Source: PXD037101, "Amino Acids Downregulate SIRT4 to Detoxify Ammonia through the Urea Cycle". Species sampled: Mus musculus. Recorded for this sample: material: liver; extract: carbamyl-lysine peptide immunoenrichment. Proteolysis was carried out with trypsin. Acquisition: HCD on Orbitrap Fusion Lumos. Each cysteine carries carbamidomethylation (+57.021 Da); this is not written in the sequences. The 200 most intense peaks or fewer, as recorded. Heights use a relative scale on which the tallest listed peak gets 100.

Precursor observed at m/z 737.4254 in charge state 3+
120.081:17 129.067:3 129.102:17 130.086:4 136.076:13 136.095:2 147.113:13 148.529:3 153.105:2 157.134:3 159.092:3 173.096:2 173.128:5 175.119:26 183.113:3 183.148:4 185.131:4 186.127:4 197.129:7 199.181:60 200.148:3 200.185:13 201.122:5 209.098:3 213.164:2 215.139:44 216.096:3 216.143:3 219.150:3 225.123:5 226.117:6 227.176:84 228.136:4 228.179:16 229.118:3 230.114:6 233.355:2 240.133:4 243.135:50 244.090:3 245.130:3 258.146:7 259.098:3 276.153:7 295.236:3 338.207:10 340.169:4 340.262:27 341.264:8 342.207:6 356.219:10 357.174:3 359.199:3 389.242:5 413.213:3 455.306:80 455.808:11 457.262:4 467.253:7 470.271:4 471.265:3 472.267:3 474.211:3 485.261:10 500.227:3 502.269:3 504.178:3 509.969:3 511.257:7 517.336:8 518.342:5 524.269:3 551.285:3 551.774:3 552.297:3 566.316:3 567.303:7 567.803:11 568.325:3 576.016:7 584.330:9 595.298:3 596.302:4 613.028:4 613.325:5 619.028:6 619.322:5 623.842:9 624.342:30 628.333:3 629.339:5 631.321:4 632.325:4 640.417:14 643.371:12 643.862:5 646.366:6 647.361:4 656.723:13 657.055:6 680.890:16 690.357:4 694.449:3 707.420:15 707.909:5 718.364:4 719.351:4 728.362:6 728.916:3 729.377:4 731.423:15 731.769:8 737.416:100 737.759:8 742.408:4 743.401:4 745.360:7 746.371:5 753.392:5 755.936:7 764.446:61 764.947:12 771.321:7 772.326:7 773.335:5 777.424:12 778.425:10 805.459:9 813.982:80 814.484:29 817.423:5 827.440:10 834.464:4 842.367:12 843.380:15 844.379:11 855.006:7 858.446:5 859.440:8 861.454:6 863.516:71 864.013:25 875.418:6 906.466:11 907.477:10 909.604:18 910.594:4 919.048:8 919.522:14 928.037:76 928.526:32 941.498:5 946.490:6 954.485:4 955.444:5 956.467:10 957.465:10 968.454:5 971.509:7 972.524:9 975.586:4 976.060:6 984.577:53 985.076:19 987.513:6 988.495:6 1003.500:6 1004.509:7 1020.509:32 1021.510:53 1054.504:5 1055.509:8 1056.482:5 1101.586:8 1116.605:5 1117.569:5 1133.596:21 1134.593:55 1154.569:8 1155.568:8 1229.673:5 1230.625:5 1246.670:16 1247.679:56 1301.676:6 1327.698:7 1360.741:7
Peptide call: ELLEVVNKNFDLRPGVIVR
Posterior probability: 0.99
Alternatives: none close
Error: -1.8 ppm; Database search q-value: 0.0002; Source protein: S-adenosylmethionine synthase isoform type-1 (Mat1a, Q91X83); Position in protein: 345-363
Interpreted peaks:
227.176  internal-LL
455.306  y8^2+
813.982  y14^2+
928.037  y16^2+
863.516  y15^2+
764.446  y13^2+
199.181  internal-LL-CO
984.577  y17^2+
243.135  b2
215.139  a2
814.484  y14^2+ 13C
175.119  y1
864.013  y15^2+ 13C
985.076  y17^2+ 13C
909.604  y8
120.081  Imm-F
228.179  internal-LL 13C
731.423  prec-H2O^3+
707.420  y12^2+
640.417  y6
919.522  y16-NH3^2+
656.723  y17^3+
200.185  internal-LL-CO 13C
777.424  b13-NH3^2+
643.371  y11^2+
764.947  y13^2+ 13C
455.808  y8^2+ 13C
338.207  b3-H2O
485.261  b4
356.219  b3
805.459  y14-NH3^2+
584.330  b5
467.253  b4-H2O
855.006  y15-NH3^2+
755.936  y13-NH3^2+
976.060  y17-NH3^2+
1301.676  b11
619.028  y16^3+
657.055  y17^3+ 13C
201.122  internal-EV-CO
225.123  b2-H2O
975.586  y17-H2O^2+
834.464  b14^2+
566.316  b5-H2O
229.118  internal-EV
216.143  a2 13C